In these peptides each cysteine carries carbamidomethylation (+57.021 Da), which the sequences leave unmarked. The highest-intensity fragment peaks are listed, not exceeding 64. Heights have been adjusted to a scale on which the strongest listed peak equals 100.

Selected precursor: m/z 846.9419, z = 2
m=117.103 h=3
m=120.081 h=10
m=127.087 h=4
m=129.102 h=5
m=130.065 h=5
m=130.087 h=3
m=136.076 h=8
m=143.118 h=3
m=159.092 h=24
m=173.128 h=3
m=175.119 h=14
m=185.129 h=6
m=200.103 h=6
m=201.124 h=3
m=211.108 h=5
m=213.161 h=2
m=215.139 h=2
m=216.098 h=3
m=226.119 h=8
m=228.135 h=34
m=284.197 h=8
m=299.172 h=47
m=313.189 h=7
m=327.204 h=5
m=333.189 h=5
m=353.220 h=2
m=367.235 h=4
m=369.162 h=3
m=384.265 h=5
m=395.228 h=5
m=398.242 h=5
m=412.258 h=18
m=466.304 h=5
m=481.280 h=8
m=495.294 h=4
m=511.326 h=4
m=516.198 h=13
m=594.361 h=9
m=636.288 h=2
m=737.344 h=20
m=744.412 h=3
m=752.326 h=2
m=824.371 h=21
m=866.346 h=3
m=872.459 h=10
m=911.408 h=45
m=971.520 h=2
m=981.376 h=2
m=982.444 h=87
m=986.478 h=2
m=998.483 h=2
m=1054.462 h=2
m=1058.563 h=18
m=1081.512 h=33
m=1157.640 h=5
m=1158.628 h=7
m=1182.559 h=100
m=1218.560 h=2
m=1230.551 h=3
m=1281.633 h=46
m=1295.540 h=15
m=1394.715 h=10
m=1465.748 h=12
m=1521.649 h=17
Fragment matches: y1 +R 175.119 | y3 +SA 333.189 | y6 +PCF 737.344 | y7 +S 824.371 | y8 +S 911.408 | y9 +A 982.444 | y10 +V 1081.512 | y11 +T 1182.559 | y12 +V 1281.633 | y13 +L 1394.715 | y14 +A 1465.748 | b2 +VQ 228.135 | b3 +A 299.172 | b4 +L 412.258 | b5 +V 511.326 | b2-NH3 211.108 | b4-NH3 395.228 | b6-H2O 594.361 | VT-CO internal 173.128 | AL internal 185.129 | QA internal 200.103 | VT internal 201.124 | LV internal 213.161 | ALV internal 284.197 | QAL internal 313.189 | F immonium 120.081
Candidates, best first:
  VQALVTVASSPCFSAR | 99%
Chemical formula: C73H121N21O23S | Calculated mass: 1691.8665 Da | Share of listed intensity explained: 71% | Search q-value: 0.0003 | Protein's organism: Enterobacter cloacae | Residues the ladder does not order: V1-Q2, P11-F13, S14-A15

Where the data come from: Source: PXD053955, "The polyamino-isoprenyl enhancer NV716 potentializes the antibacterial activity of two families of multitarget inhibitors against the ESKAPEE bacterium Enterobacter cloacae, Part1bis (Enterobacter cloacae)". Sample: Enterobacter cloacae. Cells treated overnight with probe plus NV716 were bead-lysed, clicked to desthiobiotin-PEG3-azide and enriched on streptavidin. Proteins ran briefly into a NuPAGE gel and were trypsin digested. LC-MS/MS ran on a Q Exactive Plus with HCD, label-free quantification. Digested with trypsin. Mass spectrometer used: Q Exactive Plus. Processing: isotope clusters collapsed and converted to charge 1; other peaks left as measured.